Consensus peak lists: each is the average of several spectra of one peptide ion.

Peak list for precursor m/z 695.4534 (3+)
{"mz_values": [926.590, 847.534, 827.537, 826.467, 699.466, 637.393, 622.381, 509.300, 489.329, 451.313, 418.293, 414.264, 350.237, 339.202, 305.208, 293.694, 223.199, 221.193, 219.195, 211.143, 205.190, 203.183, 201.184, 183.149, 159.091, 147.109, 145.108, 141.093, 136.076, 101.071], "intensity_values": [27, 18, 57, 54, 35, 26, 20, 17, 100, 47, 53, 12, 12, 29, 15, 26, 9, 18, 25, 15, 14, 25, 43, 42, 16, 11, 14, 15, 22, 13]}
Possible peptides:
- [+304.2054]-IAPIQVVIVPIWK[+304.2054]	99%
Modified residues: an iTRAQ 8-plex tag on the N-terminus and an iTRAQ 8-plex tag on K13 | Formula: C88[13C]14H170N22[15N]2O21 | Cleavages seen: 7 of 12 | From protein: Proline--tRNA ligase, chloroplastic/mitochondrial (OVA6, Q9FYR6) | Stretches of unproven order: P3-I4, Q5-V6, V7-V9, P10-I11
Fragment annotation: [(489.33, "b2"), (418.29, "b1"), (451.31, "y1"), (183.15, "int PI-CO"), (699.47, "b4"), (339.20, "int PIQ"), (926.59, "b6"), (637.39, "y2"), (847.53, "y4"), (159.09, "immonium W"), (211.14, "int PI"), (305.21, "intact tag"), (101.07, "immonium Q")]

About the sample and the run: The specimen is from Arabidopsis thaliana. Fragmentation | HCD.